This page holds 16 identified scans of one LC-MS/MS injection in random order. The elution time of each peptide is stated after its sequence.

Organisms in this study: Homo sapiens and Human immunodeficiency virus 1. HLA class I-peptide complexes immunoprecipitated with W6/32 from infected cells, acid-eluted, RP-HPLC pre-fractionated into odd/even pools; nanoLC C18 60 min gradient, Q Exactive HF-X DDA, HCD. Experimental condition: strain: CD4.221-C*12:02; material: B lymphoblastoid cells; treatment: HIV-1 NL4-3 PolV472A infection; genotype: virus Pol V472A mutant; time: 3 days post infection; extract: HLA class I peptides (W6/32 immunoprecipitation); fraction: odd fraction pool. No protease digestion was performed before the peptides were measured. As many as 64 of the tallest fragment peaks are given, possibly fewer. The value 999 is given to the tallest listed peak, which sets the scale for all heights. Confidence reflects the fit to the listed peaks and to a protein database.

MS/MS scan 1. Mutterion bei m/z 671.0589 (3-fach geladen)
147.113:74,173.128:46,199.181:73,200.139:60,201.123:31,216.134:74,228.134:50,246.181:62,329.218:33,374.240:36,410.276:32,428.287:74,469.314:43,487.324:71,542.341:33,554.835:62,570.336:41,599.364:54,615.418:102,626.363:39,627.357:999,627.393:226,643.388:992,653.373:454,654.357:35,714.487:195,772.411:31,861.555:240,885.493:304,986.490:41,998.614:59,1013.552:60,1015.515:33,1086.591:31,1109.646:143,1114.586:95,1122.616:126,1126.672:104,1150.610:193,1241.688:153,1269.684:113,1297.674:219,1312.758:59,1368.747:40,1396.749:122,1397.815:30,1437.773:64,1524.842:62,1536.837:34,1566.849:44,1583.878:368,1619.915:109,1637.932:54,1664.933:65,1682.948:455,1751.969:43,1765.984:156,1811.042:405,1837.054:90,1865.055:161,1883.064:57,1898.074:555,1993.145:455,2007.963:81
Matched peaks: y1 at 147.113 | a2 at 173.128 | internal QV-28 at 200.139 | b2 at 201.123 | internal SK at 216.134 | internal QV at 228.134 | y2 at 246.181 | b3 at 329.218 | y3 at 374.240 | b4-18 at 410.276 | b4 at 428.287 | y4-18 at 469.314 | y4 at 487.324 | y5 at 615.418 | y6 at 714.487 | y7 at 861.555 | b7 at 885.493 | y8 at 998.614 | b8 at 1013.552 | y9-17 at 1109.646 | a9 at 1122.616 | y9 at 1126.672 | b9 at 1150.610 | a10 at 1269.684 | b10 at 1297.674 | a11 at 1368.747 | b11 at 1396.749 | b12 at 1524.842 | y12-17 at 1566.849 | y12 at 1583.878 | b13-18 at 1619.915 | b13 at 1637.932 | y13-18 at 1664.933 | y13 at 1682.948 | b14 at 1765.984 | y14 at 1811.042 | a15 at 1837.054 | b15 at 1865.055 | y15 at 1898.074
Peptide: LSKVWRDQHFVKIQVK (prob. 0.99)
RT: 40.4 min

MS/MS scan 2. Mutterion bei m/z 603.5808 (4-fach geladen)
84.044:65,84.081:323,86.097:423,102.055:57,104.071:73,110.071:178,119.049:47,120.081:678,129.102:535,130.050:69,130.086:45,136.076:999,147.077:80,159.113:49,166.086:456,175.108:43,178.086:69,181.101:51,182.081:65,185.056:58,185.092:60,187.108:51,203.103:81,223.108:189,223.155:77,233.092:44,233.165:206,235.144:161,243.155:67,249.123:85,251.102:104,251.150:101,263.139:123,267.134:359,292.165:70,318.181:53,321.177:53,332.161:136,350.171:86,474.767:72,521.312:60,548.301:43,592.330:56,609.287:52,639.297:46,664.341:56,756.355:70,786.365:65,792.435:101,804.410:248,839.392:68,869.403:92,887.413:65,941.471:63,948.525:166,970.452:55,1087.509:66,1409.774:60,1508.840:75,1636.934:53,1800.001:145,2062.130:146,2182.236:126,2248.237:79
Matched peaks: immonium Q-17 at 84.044 | immonium K-17 at 84.081 | immonium L/I at 86.097 | immonium H at 110.071 | y1-18 at 129.102 | y1-17 at 130.086 | immonium Y at 136.076 | a2 at 223.108 | b2-18 at 233.092 | b2 at 251.102 | y3 at 321.177 | b3-18 at 332.161 | b3 at 350.171 | y6 at 592.330 | y8 at 804.410 | y9 at 941.471 | y13 at 1409.774 | y14 at 1508.840 | y15 at 1636.934 | y16 at 1800.001 | y18 at 2062.130 | y20 at 2248.237
Peptide: YSVYVYKVLKQVHPDTGISSK (prob. 0.99)
RT: 51.3 min

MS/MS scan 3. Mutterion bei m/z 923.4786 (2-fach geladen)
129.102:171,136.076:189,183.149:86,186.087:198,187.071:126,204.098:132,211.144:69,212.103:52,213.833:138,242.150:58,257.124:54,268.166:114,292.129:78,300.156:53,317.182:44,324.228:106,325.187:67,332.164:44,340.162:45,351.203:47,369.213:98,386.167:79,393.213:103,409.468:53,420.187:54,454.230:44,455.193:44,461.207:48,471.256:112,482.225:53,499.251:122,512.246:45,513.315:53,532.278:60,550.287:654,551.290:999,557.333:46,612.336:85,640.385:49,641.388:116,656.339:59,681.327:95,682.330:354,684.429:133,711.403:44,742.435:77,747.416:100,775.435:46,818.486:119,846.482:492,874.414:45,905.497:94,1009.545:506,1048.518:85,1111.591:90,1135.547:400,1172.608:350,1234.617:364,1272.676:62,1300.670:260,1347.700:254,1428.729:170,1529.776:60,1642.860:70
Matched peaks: immonium Y at 136.076 | y2-18 at 186.087 | y2-17 at 187.071 | y2 at 204.098 | y3-17 at 300.156 | y3 at 317.182 | internal YQQ at 420.187 | internal YYQ at 455.193 | internal QQTL at 471.256 | b5 at 513.315 | y6-18 at 656.339 | b7 at 747.416 | a8 at 818.486 | b8 at 846.482 | b9 at 1009.545 | b10 at 1172.608 | a11 at 1272.676 | b11 at 1300.670 | b12 at 1428.729 | b13 at 1529.776 | b14 at 1642.860
Peptide: LGRSVSFVYYQQTLQG (prob. 0.99)
RT: 61.1 min

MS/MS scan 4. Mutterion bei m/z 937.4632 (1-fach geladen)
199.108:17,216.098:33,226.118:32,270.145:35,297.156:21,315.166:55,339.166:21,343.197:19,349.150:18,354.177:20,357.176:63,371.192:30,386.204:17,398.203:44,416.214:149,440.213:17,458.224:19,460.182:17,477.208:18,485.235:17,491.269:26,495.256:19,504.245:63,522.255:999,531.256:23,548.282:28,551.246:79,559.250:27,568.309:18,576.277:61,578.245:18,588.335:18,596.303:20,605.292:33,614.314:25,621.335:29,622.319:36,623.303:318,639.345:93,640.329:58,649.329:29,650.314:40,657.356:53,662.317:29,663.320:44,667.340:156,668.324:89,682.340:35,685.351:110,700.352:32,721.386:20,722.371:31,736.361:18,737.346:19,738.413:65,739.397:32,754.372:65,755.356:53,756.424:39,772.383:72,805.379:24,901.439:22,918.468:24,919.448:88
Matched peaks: internal TP at 199.108 | b2 at 216.098 | internal PTA at 270.145 | b3 at 315.166 | internal PTAS at 357.176 | internal TPTA at 371.192 | b4-18 at 398.203 | b4 at 416.214 | b5-18 at 495.256 | y5-18 at 504.245 | y5 at 522.255 | b6-18 at 596.303 | y6-18 at 605.292 | b6 at 614.314 | y6 at 623.303 | a7 at 657.356 | b7-18 at 667.340 | b7-17 at 668.324 | b7 at 685.351 | y7 at 722.371 | b8-18 at 754.372 | b8-17 at 755.356 | b8 at 772.383 | precursor-18 at 919.448
Peptide: NTVTPTASF (prob. 0.99)
RT: 52.7 min

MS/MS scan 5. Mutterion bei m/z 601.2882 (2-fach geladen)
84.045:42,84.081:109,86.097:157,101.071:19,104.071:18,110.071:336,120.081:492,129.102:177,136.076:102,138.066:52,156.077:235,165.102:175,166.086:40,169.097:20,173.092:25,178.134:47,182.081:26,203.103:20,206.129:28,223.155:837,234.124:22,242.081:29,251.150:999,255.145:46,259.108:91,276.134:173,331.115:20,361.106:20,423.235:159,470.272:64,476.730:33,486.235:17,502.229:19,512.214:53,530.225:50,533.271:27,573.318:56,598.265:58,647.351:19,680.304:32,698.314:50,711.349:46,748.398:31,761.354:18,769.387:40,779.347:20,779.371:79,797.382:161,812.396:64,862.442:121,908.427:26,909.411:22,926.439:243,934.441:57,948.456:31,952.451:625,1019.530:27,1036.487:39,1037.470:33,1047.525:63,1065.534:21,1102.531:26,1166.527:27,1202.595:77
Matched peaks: immonium E-18 at 84.045 | immonium L/I at 86.097 | immonium Q at 101.071 | immonium F at 120.081 | y1 at 166.086 | b2-17 at 259.108 | b2 at 276.134 | y4 at 598.265 | y5-64 at 647.351 | y5 at 711.349 | y6-64 at 748.398 | y6 at 812.396 | y7-64 at 862.442 | y7-18 at 908.427 | y7-17 at 909.411 | y7 at 926.439 | b8 at 1036.487 | y8-17 at 1037.470
Peptide: FQNTIREM[+15.9949]F (prob. 0.99)
RT: 47.9 min

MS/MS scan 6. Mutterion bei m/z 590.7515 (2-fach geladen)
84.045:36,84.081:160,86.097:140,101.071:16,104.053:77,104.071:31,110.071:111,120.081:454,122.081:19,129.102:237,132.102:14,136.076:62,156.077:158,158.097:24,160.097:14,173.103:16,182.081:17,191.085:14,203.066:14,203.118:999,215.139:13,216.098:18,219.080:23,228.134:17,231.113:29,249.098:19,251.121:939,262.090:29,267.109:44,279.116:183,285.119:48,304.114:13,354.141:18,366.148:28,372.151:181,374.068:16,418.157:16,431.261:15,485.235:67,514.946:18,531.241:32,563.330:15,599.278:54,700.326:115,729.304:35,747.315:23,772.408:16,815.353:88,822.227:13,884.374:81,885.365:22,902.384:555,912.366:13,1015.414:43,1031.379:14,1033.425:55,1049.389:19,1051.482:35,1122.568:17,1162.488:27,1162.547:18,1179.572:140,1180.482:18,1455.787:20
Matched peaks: immonium E-18 at 84.045 | immonium L/I at 86.097 | immonium M at 104.053 | immonium H at 110.071 | immonium F at 120.081 | y1 at 156.077 | internal MS-28 at 191.085 | internal SD at 203.066 | internal TN at 216.098 | internal MS at 219.080 | internal NL at 228.134 | a2 at 251.121 | y2-18 at 267.109 | b2 at 279.116 | y2 at 285.119 | internal SDT at 304.114 | y3-18 at 354.141 | b3 at 366.148 | y3 at 372.151 | internal SDTN at 418.157 | y4 at 485.235 | y5 at 599.278 | y6 at 700.326 | y7 at 815.353 | y8-18 at 884.374 | y8-17 at 885.365 | y8 at 902.384 | y9-18 at 1015.414 | y9 at 1033.425
Peptide: FMSDTNLSEH (prob. 0.99)
RT: 43.1 min

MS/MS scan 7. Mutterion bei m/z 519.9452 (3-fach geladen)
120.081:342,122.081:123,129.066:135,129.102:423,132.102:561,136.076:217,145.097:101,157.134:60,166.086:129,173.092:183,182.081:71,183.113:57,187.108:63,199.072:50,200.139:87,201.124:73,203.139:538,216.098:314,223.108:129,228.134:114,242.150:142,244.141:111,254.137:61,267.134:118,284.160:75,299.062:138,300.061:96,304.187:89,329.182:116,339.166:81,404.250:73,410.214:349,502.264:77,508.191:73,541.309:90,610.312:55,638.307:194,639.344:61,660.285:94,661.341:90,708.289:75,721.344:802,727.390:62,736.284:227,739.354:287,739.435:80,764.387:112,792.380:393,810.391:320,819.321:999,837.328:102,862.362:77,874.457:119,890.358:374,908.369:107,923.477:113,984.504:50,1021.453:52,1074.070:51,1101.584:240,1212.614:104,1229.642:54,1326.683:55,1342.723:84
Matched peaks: immonium F at 120.081 | b2-17 at 199.072 | b2 at 216.098 | b3 at 329.182 | y4 at 404.250 | y5 at 541.309 | y6 at 727.390 | y7 at 874.457 | y8-18 at 984.504 | y9 at 1101.584 | y10-17 at 1212.614 | y10 at 1229.642 | y11 at 1342.723
Peptide: TNLQVQFWHKTVG (prob. 0.99)
RT: 51.4 min

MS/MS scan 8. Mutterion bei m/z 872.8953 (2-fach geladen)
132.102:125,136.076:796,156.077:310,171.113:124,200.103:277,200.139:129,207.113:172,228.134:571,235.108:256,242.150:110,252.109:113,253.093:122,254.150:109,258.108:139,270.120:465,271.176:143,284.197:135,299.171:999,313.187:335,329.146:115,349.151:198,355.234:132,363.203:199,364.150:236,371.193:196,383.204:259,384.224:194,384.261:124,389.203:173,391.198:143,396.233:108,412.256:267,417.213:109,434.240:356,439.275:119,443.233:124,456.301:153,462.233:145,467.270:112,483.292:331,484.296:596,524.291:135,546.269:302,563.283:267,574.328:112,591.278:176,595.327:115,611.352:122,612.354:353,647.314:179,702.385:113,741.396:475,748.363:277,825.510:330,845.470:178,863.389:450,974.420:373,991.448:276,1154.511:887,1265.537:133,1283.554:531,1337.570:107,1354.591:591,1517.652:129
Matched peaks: immonium Y at 136.076 | y1 at 156.077 | internal GI at 171.113 | a3 at 200.139 | internal YA-28 at 207.113 | b3 at 228.134 | internal YA at 235.108 | y2-18 at 252.109 | y2-17 at 253.093 | y2 at 270.120 | a4 at 363.203 | internal YAE at 364.150 | y3 at 383.204 | b4 at 391.198 | a5 at 434.240 | b5 at 462.233 | y4 at 546.269 | a6 at 563.283 | b6 at 591.278 | y5 at 647.314 | y6 at 748.363 | y7 at 863.389 | y8-17 at 974.420 | y8 at 991.448 | y9 at 1154.511 | y10-18 at 1265.537 | y10 at 1283.554 | y11-17 at 1337.570 | y11 at 1354.591 | y12 at 1517.652
Peptide: GGIYAEYQDTTYINH (prob. 0.99)
RT: 55.9 min

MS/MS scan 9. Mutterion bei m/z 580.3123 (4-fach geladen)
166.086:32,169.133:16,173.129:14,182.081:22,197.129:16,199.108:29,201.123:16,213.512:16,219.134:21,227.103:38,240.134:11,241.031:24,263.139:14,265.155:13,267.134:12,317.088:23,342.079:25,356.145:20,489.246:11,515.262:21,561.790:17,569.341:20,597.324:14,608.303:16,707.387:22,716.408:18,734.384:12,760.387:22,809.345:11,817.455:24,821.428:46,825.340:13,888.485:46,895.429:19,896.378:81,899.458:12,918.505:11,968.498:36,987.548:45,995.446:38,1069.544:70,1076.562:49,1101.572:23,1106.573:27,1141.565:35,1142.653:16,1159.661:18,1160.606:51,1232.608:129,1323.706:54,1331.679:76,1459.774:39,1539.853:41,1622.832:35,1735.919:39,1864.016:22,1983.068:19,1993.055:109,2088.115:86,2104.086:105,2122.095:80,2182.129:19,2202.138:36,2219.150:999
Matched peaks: a2 at 169.133 | b2 at 197.129 | internal PE-28 at 199.108 | internal PE at 227.103 | internal VY at 263.139 | internal PEE at 356.145 | internal PEEKL at 597.324 | y6 at 707.387 | internal PEEKLY at 760.387 | y7 at 821.428 | y8 at 968.498 | b8 at 987.548 | y9 at 1069.544 | y18-17^2 at 1101.572 | y10 at 1232.608 | y11 at 1331.679 | y12 at 1459.774 | y13 at 1622.832 | y14 at 1735.919 | y15 at 1864.016 | y16 at 1993.055 | y17-18 at 2104.086 | y17 at 2122.095 | y18-17 at 2202.138 | y18 at 2219.150
Peptide: VPEEKLYKVYTFNSVRKSM (prob. 0.99)
RT: 47.1 min

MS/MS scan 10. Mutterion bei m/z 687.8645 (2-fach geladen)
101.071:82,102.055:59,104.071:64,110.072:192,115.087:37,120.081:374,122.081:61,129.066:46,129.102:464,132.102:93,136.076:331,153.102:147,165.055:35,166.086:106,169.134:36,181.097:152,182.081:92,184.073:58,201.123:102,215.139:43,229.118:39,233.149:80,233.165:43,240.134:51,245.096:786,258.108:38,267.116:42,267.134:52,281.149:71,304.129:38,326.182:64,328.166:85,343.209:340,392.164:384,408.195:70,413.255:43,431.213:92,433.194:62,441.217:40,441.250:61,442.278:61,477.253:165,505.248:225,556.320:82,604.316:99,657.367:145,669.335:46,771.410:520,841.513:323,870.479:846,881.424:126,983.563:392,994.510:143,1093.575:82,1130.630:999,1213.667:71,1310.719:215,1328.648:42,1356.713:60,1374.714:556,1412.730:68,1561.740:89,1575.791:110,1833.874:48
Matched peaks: immonium F at 120.081 | b2-64 at 181.097 | b2 at 245.096 | y3-17 at 326.182 | b3-64 at 328.166 | y3 at 343.209 | b3 at 392.164 | internal M[+15.9949]FI at 408.195 | b4-64 at 441.250 | y4 at 442.278 | a4 at 477.253 | b4 at 505.248 | y5 at 556.320 | b5 at 604.316 | y6 at 657.367 | y7 at 771.410 | y8 at 870.479 | y9 at 983.563 | y10 at 1130.630 | y11-64 at 1213.667 | precursor at 1374.714
Peptide: PM[+15.9949]FIVNTNVPRA (prob. 0.99)
RT: 52.9 min

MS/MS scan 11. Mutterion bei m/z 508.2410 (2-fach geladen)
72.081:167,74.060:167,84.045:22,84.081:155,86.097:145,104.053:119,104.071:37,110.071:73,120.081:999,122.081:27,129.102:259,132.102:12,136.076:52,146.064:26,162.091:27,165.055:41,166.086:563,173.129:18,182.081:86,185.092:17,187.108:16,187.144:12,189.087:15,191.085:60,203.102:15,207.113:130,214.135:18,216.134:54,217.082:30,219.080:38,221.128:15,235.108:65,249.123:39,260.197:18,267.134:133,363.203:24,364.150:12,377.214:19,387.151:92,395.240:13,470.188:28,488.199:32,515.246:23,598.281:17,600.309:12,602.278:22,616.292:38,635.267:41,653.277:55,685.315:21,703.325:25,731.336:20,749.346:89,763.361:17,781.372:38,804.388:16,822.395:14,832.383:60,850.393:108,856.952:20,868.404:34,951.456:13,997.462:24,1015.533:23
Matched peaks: immonium T at 74.060 | immonium K-17 at 84.081 | immonium F at 120.081 | y1 at 166.086 | internal PS at 185.092 | internal DT-28 at 189.087 | a2 at 207.113 | internal SK at 216.134 | internal DT at 217.082 | b2 at 235.108 | y2-18 at 249.123 | y2 at 267.134 | b3 at 363.203 | y3-18 at 364.150 | internal PSSD at 387.151 | internal PSSDT at 488.199 | y6-18 at 635.267 | y6 at 653.277 | b7-18 at 731.336 | b7 at 749.346 | y7-18 at 763.361 | y7 at 781.372 | a8 at 822.395 | b8-18 at 832.383 | b8 at 850.393 | y8 at 868.404
Peptide: FSKPSSDTF (prob. 0.99)
RT: 40.8 min

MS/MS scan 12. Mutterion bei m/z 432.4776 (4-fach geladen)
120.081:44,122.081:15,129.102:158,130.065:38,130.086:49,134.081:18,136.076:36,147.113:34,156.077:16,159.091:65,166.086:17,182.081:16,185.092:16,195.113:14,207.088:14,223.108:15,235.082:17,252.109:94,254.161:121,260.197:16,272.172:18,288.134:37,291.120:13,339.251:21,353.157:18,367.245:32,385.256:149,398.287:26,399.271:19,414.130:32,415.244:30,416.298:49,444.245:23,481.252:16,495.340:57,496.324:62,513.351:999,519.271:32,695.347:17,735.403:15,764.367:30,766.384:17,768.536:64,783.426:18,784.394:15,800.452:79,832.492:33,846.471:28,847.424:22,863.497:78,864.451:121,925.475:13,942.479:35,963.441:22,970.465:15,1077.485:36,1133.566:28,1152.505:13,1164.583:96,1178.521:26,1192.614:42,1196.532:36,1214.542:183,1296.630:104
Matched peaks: y1-18 at 129.102 | y1-17 at 130.086 | y1 at 147.113 | immonium W at 159.091 | b2-17 at 235.082 | b2 at 252.109 | internal PR at 254.161 | y2 at 260.197 | internal TW at 288.134 | b3 at 353.157 | internal PRL at 367.245 | y3-18 at 398.287 | y3-17 at 399.271 | y3 at 416.298 | b4 at 481.252 | y4-18 at 495.340 | y4-17 at 496.324 | y4 at 513.351 | b7-18 at 766.384 | b7 at 784.394 | a8 at 942.479 | b8 at 970.465 | b10-18 at 1196.532 | b10 at 1214.542
Peptide: HNTKTTTWEDPRLK (prob. 0.99)
RT: 31.3 min

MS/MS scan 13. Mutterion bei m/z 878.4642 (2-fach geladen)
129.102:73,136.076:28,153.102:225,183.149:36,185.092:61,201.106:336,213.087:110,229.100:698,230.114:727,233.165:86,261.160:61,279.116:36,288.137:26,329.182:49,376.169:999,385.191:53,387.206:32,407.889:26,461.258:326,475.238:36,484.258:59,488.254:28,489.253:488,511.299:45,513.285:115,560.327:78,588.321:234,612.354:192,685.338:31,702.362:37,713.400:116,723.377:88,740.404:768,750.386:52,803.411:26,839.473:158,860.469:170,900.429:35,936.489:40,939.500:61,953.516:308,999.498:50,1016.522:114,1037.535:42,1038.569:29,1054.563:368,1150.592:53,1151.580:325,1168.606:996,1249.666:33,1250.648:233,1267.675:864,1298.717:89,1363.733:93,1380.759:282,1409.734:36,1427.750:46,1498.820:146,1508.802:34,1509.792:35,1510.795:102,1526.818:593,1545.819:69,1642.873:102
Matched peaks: a2 at 201.106 | b2 at 229.100 | y2 at 230.114 | internal FI-28 at 233.165 | internal FI at 261.160 | internal MF at 279.116 | y3 at 329.182 | b3 at 376.169 | a4 at 461.258 | b4 at 489.253 | internal PRASV at 511.299 | a5 at 560.327 | b5 at 588.321 | b6-17 at 685.338 | b6 at 702.362 | y7-17 at 723.377 | y7 at 740.404 | b7 at 803.411 | y8 at 839.473 | b8-17 at 900.429 | y9-17 at 936.489 | y9 at 953.516 | b9-17 at 999.498 | b9 at 1016.522 | y10-17 at 1037.535 | y10 at 1054.563 | y11-18 at 1150.592 | y11-17 at 1151.580 | y11 at 1168.606 | y12-18 at 1249.666 | y12-17 at 1250.648 | y12 at 1267.675 | y13-17 at 1363.733 | y13 at 1380.759 | b13-18 at 1409.734 | b13 at 1427.750 | a14 at 1498.820 | b14-18 at 1508.802 | b14-17 at 1509.792 | y14-17 at 1510.795 | b14 at 1526.818
Peptide: PMFIVNTNVPRASVPD-[-0.9840] (prob. 0.99)
RT: 60.2 min

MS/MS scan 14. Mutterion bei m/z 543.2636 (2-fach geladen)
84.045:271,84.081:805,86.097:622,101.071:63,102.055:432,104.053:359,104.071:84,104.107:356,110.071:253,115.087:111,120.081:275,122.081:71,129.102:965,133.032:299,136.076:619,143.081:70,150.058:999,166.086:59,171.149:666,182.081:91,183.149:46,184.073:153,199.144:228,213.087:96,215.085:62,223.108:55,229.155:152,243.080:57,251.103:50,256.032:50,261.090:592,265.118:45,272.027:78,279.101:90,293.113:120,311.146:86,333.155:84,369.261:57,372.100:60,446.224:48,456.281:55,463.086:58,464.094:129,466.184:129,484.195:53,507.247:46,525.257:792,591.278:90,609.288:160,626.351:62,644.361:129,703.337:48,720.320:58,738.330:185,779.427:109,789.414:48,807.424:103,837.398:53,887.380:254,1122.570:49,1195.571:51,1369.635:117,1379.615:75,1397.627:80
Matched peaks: immonium E-18 at 84.045 | immonium K-17 at 84.081 | immonium E at 102.055 | immonium M at 104.053 | immonium Y at 136.076 | y1 at 150.058 | a2 at 171.149 | b2 at 199.144 | y2-18 at 261.090 | y2 at 279.101 | internal KETS at 446.224 | b4 at 456.281 | b6-18 at 626.351 | b6 at 644.361 | a7 at 779.427 | b7-18 at 789.414 | b7 at 807.424 | y7 at 887.380
Peptide: VVKETSYEM (prob. 0.99)
RT: 37.7 min

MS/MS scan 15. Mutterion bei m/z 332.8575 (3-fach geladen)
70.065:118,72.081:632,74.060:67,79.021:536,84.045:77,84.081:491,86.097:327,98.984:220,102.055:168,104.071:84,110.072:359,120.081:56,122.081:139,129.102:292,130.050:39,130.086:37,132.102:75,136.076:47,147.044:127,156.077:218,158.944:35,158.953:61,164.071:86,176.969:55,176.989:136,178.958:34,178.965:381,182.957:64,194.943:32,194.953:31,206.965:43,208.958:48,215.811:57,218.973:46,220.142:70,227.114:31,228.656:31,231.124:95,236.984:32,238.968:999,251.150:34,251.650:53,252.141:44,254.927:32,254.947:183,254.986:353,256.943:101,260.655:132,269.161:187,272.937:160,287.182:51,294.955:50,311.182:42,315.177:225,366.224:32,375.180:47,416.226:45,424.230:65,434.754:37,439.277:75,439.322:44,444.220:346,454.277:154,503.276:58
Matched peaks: immonium V at 72.081 | immonium E-18 at 84.045 | immonium K-17 at 84.081 | immonium L/I at 86.097 | immonium E at 102.055 | immonium H at 110.072 | y1 at 132.102 | b2-17 at 227.114 | y2-18 at 251.150 | y2 at 269.161 | a3 at 287.182 | b3 at 315.177 | a4 at 416.226 | b8-18^2 at 424.230 | b4 at 444.220 | y4 at 454.277
Peptide: RSAEVGKHL (prob. 0.99)
RT: 24.6 min

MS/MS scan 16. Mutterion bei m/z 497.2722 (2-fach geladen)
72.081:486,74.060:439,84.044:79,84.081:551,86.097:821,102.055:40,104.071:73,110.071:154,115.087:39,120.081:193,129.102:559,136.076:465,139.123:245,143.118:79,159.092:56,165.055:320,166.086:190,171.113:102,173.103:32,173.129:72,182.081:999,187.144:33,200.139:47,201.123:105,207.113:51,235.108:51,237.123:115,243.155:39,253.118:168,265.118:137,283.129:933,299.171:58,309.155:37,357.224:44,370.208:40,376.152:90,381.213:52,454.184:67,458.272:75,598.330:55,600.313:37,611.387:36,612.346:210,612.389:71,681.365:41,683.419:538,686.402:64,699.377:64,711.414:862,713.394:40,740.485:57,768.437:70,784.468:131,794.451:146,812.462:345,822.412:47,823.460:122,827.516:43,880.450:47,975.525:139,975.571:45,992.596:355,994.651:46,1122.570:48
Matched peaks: immonium V at 72.081 | immonium T at 74.060 | immonium L/I at 86.097 | immonium Y at 136.076 | a2 at 173.129 | y1 at 182.081 | b2 at 201.123 | y2-18 at 265.118 | y2 at 283.129 | b3 at 357.224 | b4 at 458.272 | b6 at 612.346 | a7 at 683.419 | b7 at 711.414 | a8 at 784.468 | b8-18 at 794.451 | b8 at 812.462 | y8 at 880.450
Peptide: ISRTPGVTY (prob. 0.99)
RT: 38.0 min